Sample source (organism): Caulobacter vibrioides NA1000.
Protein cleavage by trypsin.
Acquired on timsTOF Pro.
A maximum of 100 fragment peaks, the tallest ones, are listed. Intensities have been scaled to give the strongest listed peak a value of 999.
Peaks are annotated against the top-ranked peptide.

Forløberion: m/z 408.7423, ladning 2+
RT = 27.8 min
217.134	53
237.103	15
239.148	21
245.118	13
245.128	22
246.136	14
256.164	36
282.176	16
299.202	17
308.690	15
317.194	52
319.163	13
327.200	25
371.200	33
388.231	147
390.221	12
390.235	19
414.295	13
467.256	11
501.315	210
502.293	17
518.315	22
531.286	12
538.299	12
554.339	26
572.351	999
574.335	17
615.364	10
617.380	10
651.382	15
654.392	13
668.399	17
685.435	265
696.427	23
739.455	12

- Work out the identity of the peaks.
  - y3 +AAR, 317.19
- y4 +A, 388.23
- y5 +L, 501.32
- y6 +A, 572.35
- y7 +L, 685.44
- y4-NH3, 371.20
- a2, 217.13
- internal-ALA, 256.16

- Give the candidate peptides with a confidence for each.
  MLALAAAR [near certain, 99%]

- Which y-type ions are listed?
  y3, y4, y5, y6 and y7.